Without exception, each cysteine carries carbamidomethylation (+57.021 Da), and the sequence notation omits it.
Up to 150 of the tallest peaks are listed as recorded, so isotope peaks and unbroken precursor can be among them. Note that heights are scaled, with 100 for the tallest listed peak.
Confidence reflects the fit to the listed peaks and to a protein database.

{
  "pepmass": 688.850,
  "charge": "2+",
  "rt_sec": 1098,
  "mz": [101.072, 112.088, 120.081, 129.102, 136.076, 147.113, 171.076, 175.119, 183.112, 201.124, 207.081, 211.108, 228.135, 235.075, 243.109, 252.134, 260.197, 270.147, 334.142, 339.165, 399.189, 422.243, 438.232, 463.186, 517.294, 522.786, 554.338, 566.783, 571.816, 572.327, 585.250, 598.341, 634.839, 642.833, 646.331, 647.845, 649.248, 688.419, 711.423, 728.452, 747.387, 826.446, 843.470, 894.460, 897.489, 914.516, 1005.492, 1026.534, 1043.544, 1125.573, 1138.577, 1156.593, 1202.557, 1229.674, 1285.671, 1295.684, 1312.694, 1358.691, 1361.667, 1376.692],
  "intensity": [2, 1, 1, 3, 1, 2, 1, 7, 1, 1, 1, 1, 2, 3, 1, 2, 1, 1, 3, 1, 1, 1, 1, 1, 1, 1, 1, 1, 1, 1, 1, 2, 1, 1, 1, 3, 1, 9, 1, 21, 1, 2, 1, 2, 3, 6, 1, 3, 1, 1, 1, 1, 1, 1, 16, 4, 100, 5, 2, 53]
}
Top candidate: M(ox)SVEADINGLRR [0.95]
PTMs: oxidation on M1
Elemental formula: C55H97N19O20S
Calculated mass: 1375.6878 Da
Matched intensity: 40%
Bond coverage: 6 of 11
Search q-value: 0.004
Measured neutral mass: 1375.685 Da
Residues whose order the peaks leave open: M1-S2, I7-R11
Annotation: 175.119: y1, 728.452: y6, 422.243: y7++, 914.516: y8, 571.816: y10++, 235.075: b2, 334.142: b3, 463.186: b4, 649.248: b6, 598.341: y5-NH3, 711.423: y6-NH3, 826.446: y7-NH3, 897.489: y8-NH3, 1026.534: y9-NH3, 171.076: b2-CH4SO, 270.147: b3-CH4SO, 399.189: b4-CH4SO, 585.250: b6-CH4SO, 1138.577: b11-CH4SO, 207.081: a2, 1376.692: prec, 112.088: Imm-R-NH3

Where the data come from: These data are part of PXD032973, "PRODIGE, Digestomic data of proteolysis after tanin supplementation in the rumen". Sample: Medicago x varia. Digestion enzyme: trypsin.